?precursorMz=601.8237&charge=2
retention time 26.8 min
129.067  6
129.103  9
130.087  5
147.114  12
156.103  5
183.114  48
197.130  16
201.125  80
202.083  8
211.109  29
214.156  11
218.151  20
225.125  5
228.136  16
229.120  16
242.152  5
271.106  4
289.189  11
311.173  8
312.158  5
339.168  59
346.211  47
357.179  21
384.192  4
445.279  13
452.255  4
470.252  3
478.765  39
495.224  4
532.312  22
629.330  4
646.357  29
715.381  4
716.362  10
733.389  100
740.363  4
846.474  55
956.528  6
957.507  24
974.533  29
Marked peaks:
y1+ +K 147.114
y2+ +A 218.151
y3+ +A 289.189
y4+ +G 346.211
y5+ +V 445.279
y6+ +S 532.312
y7+ +N 646.357
y8+ +S 733.389
y9+ +L 846.474
y10+ +Q 974.533
b2+ +EV 229.120
b3+ +Q 357.179
y1-H2O+ 129.103
y1-NH3+ 130.087
y7-NH3+ 629.330
y8-H2O+ 715.381
y8-NH3+ 716.362
y10-H2O+ 956.528
y10-NH3+ 957.507
y10-H2O++ 478.765
b2-H2O+ 211.109
b3-H2O+ 339.168
b4-H2O+ 452.255
b7-H2O+ 740.363
a2+ 201.125
int(GA) 129.067
int(SN) 202.083
int(QL-CO) 214.156
int(VQ) 228.136
int(QL) 242.152
Possible identities:
* EVQLSNSVGAAK | 0.99
PTMs: none; Elemental formula: C50H87N15O19; Error: +2.1 ppm; Matched intensity: 87%; Backbone bonds with an ion: 10 of 11; Species: Trichoplusia ni; Order not shown by the fragments: E1-V2

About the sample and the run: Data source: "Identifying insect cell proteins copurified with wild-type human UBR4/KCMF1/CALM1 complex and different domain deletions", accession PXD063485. The origin of the sample is Trichoplusia ni. Complexes overexpressed in High Five cells, purified by HisTrap and size-exclusion chromatography; in-solution urea denaturation, DTT/IAA, digestion with trypsin, LysC or AspN (semi-specific N-terminal search); Orbitrap Exploris 480. The sample: strain: High Five cells; material: purified recombinant human UBR4/KCMF1/CALM1 complex with copurified insect proteins; extract: HisTrap affinity and size-exclusion purification. Cleaved with trypsin. Fragmentation was carried out by HCD, with Orbitrap Exploris 480 as the instrument.